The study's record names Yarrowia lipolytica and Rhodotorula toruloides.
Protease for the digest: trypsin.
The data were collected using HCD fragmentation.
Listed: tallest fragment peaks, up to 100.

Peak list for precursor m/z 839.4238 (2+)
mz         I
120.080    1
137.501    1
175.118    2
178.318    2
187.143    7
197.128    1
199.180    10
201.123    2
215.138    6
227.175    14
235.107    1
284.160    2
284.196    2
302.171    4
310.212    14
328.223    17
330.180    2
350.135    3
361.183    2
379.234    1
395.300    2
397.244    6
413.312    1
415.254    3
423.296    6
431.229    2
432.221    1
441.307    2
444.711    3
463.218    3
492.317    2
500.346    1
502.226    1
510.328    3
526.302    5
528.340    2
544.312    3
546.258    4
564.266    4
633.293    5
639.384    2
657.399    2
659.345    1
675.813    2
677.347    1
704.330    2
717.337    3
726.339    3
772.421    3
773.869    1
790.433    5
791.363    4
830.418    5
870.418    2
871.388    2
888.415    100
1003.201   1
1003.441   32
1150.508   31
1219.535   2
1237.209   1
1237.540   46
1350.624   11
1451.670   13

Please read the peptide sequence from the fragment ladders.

Precursor m/z = 839.4238, charge = 2+, neutral mass = 1676.833 Da.

The y-ion series, read from the C-terminus, with a start of 19.018 (water plus a proton):
y1 175.118: +156.100 = R
y 361.183: +186.065 = a mass that would fit W, or A + D, or E + G
y 432.221: +71.038 = A
y 546.258: +114.037 = N
y 633.293: +87.035 = S
y 704.330: +71.037 = A
y 791.363: +87.033 = S
y 888.415: +97.052 = P
y 1003.441: +115.026 = D
y 1150.508: +147.067 = F
y 1237.540: +87.032 = S
y 1350.624: +113.084 = L/I
y 1451.670: +101.046 = T
The last y ion falls 226.17 short of MH+, which corresponds to tentatively L/I + L/I

b series, N-terminal end first, starting from the mass of a proton (1.007):
b2 227.175: +226.168 = tentatively L/I + L/I
b3 328.223: +101.048 = T
b4 441.307: +113.084 = L/I
b5 528.340: +87.033 = S
b7 790.433: +262.093 = a mass that would fit D + F, or M + M

Reading, N- to C-terminus: [gap 226.168]TLSFDPSASNA[gap 186.065]R (unresolved stretches are given as masses). Leu and Ile weigh the same, so both are written L.

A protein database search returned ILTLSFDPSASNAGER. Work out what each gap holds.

- IL: calculated 226.168, observed 226.168
- GE: calculated 186.064, observed 186.065
The whole peptide comes to 1676.837 Da, against 1676.833 measured.

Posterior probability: 99%
Assignments: 175.118 [y1], 361.183 [y3], 432.221 [y4], 546.258 [y5], 633.293 [y6], 704.330 [y7], 791.363 [y8], 888.415 [y9], 444.711 [y9^2+], 1003.441 [y10], 502.226 [y10^2+], 1150.508 [y11], 1237.540 [y12], 1350.624 [y13], 675.813 [y13^2+], 1451.670 [y14], 726.339 [y14^2+], 227.175 [b2], 328.223 [b3], 441.307 [b4], 528.340 [b5], 790.433 [b7], 871.388 [y9-17], 1219.535 [y12-18], 717.337 [y14-18^2+], 773.869 [y15-18^2+], 310.212 [b3-18], 423.296 [b4-18], 510.328 [b5-18], 657.399 [b6-18], 772.421 [b7-18], 199.180 [a2], 413.312 [a4], 500.346 [a5], 830.418 [precursor-18^2+], 187.143 [internal-LT-28], 197.128 [internal-LT-18], 201.123 [internal-LS], 215.138 [internal-LT], 235.107 [internal-SF], 284.160 [internal-TLS-18], 302.171 [internal-TLS], 350.135 [internal-SFD], 415.254 [internal-LTLS], 463.218 [internal-LSFD], 120.080 [imm F]